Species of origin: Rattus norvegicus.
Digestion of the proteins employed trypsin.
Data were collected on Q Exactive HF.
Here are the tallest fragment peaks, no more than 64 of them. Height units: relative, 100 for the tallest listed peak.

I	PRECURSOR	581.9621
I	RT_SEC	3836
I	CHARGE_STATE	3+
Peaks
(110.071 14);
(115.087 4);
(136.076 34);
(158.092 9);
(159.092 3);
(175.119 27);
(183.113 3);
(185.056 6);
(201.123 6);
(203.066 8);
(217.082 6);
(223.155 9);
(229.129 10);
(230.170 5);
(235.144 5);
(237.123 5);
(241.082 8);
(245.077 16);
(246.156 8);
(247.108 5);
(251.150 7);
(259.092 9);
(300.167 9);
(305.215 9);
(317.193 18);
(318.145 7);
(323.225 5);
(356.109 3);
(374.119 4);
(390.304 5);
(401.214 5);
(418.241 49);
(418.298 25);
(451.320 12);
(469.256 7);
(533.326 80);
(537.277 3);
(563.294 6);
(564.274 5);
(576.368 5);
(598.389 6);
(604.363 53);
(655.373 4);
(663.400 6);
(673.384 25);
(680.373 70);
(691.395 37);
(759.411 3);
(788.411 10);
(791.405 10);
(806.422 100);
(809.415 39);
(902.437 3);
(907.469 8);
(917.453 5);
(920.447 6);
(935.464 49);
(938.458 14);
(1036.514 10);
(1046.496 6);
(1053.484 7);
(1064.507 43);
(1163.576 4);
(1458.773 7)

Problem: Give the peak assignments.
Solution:
| m/z | ion |
|---|---|
| 175.119 | y1 +R |
| 246.156 | y2 +A |
| 317.193 | y3 +A |
| 418.241 | y4 +T |
| 680.373 | y6 +VY |
| 809.415 | y7 +E |
| 938.458 | y8 +E |
| 1053.484 | y9 +D |
| 418.298 | b1 +[+304.2071]-L |
| 533.326 | b2 +D |
| 604.363 | b3 +A |
| 691.395 | b4 +S |
| 806.422 | b5 +D |
| 935.464 | b6 +E |
| 1064.507 | b7 +E |
| 1163.576 | b8 +V |
| 158.092 | y1-NH3 |
| 229.129 | y2-NH3 |
| 300.167 | y3-NH3 |
| 401.214 | y4-NH3 |
| 563.294 | y5-H2O |
| 564.274 | y5-NH3 |
| 791.405 | y7-H2O |
| 920.447 | y8-H2O |
| 673.384 | b4-H2O |
| 788.411 | b5-H2O |
| 917.453 | b6-H2O |
| 1046.496 | b7-H2O |
| 390.304 | a1 |
| 576.368 | a3 |
| 663.400 | a4 |
| 907.469 | a6 |
| 1036.514 | a7 |
| 185.056 | internal-SD-H2O |
| 203.066 | internal-SD |
| 217.082 | internal-DE-CO |
| 241.082 | internal-EE-H2O |
| 245.077 | internal-DE |
| 259.092 | internal-EE |
| 356.109 | internal-DEE-H2O |
| 374.119 | internal-DEE |
| 136.076 | immonium Y |
| 305.215 | cleaved tag |

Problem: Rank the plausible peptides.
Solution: [+304.2071]-LDASDEEVYTAAR, very strong